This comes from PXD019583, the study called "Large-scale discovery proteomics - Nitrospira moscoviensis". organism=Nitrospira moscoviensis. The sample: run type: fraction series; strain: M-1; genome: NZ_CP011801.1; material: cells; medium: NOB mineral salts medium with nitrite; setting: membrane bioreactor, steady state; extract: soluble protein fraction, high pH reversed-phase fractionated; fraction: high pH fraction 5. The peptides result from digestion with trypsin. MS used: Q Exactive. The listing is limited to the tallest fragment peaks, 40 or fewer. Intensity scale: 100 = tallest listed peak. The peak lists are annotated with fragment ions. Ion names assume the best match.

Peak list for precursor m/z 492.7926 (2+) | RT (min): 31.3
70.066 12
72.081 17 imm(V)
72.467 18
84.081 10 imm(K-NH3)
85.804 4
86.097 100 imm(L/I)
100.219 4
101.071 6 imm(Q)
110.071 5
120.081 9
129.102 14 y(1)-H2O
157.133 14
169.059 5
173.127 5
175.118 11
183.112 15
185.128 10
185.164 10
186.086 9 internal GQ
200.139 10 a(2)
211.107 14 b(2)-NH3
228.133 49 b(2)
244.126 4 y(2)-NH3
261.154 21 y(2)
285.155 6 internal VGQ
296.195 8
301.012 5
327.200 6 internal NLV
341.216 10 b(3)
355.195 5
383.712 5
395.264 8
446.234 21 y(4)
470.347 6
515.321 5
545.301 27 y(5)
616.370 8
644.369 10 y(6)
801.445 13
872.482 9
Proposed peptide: LNLVVGQNK
Reliability: very strong
Could also be: none in contention
Precursor error: -5.8 ppm
Matched intensity: 63%
Bonds covered: 5 of 8
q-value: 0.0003
Protein: Sulfate adenylyltransferase subunit 2 (cysD, A0A0K2GFP1)
Measured neutral mass: 983.571 Da